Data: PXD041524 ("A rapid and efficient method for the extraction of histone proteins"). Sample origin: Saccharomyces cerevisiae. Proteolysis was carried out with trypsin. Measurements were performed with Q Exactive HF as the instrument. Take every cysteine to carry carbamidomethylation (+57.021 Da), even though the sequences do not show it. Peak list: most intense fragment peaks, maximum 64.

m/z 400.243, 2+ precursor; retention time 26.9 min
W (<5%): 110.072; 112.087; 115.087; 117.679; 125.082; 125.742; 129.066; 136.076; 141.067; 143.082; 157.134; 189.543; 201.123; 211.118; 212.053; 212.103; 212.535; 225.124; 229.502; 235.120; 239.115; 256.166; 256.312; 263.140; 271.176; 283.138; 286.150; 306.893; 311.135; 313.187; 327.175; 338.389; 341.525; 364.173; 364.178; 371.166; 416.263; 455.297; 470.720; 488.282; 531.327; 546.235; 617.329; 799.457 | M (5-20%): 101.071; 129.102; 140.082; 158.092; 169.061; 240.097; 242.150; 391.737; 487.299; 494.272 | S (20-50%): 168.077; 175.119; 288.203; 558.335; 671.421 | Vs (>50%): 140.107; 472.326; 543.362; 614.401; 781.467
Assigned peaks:
y1+ 175.119
y2+ 288.203
y3+ 472.326
y4+ 543.362
y5+ 614.401
y6+ 671.421
b6++ 313.187
y2-NH3+ 271.176
y3-NH3+ 455.297
b2-H2O+ 168.077
b2-NH3+ 169.061
b3-H2O+ 239.115
b3-NH3+ 240.097
b4-NH3+ 311.135
b5-H2O+ 494.272
a1+ 101.071
a2+ 158.092
internal AA-CO 115.087
internal GA 129.066
internal AA 143.082
internal AK[Propionyl] 256.166
imm. R-NH3 112.087
First choice: QGAAK[Propionyl]LR [good]
Calculated mass: 798.4712 Da
Explained intensity: 56%
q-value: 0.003
Source protein: Large ribosomal subunit protein uL2B (RPL2B, P0CX46)
Residues: 24-30
Order not fixed by the main ion series: none